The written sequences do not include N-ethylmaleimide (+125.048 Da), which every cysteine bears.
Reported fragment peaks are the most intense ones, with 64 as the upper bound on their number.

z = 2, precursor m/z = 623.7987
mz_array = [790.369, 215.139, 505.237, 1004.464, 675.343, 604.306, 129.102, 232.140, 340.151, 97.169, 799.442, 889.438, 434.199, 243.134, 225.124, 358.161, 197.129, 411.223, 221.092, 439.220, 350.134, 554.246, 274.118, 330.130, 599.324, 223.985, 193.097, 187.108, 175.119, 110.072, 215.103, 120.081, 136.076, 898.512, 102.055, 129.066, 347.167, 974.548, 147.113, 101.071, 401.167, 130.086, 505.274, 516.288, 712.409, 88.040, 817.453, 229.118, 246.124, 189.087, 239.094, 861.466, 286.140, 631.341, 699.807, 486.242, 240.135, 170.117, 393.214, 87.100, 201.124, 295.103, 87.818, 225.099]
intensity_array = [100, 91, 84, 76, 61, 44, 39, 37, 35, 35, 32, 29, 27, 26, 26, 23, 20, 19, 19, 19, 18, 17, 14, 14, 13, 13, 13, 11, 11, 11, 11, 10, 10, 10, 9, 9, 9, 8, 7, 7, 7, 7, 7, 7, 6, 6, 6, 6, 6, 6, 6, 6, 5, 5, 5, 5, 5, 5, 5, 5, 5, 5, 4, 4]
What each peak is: 790.37: y8 | 215.14: a2 | 505.24: y5 | 1004.46: y10 | 675.34: y7 | 604.31: y6 | 232.14: y2 | 340.15: b3-H2O | 889.44: y9 | 434.20: y4 | 243.13: b2 | 225.12: b2-H2O | 358.16: b3 | 439.22: b4-H2O | 554.25: b5-H2O | 330.13: internal DVD | 187.11: internal DV-CO | 175.12: y1 | 215.10: internal DV | 102.06: a1 | 347.17: y3 | 401.17: internal DVDA | 88.04: D immonium | 229.12: internal ID | 286.14: internal VDA | 201.12: internal ID-CO
Peptide candidates:
* EIDVDAVASDGR (confidence 0.99)
Elemental formula: C50H83N15O22
Monoisotopic mass: 1245.5837 Da
Bond coverage: 10 of 11
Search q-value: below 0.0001
From protein: Multifunctional protein r (r, P05990)
Taxon: Drosophila melanogaster
Observed mass: 1245.583 Da
Order taken from the database: E1-I2

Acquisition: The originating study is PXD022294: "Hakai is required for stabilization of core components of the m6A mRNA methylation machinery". Sample: Drosophila melanogaster. Recorded for this sample: strain: S2R+; material: cells; genotype: control knockdown (lacZ dsRNA). Enzyme: trypsin. Mass spectrometer: Q Exactive Plus. Fragmentation method: HCD.